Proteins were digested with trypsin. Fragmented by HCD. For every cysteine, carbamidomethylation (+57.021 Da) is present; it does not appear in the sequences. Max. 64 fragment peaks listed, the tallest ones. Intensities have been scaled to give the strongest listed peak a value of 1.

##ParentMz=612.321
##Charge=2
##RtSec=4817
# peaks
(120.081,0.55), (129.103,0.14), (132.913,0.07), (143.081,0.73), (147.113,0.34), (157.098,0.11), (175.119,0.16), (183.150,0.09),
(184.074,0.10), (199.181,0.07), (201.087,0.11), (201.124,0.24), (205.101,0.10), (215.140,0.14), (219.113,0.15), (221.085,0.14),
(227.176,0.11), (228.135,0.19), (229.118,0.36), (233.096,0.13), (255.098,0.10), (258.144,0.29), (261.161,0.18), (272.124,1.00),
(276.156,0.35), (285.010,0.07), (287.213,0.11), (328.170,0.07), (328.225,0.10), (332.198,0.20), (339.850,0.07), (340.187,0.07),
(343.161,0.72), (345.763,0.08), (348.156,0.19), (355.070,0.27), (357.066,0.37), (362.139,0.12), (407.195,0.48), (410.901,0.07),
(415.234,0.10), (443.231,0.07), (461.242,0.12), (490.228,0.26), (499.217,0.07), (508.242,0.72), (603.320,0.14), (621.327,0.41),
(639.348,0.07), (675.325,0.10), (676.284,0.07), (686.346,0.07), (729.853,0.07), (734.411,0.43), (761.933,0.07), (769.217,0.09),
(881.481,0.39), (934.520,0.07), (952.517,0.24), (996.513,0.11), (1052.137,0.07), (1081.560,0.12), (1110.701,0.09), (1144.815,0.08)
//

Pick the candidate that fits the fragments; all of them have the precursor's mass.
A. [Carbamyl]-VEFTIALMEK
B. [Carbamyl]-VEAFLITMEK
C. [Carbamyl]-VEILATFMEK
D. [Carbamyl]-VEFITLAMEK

[Carbamyl]-VEAFLITMEK, option B. Totals of matched b and y ions: 7 for A, 14 for B, 7 for C and 7 for D.

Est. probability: 0.99
What each peak is:
immonium F	120.08
y1-18	129.10
b1	143.08
y1	147.11
int LI-28	199.18
int EA	201.09
int TM-28	205.10
int IT	215.14
int AF	219.11
int LI	227.18
int TM	233.10
y2-18	258.14
int FL	261.16
b2	272.12
y2	276.16
int LIT	328.23
int AFL	332.20
b3	343.16
int EAF	348.16
int TME	362.14
y3	407.20
int EAFL	461.24
b4	490.23
y4	508.24
b5	603.32
y5	621.33
y6	734.41
y7	881.48
y8	952.52
y9	1081.56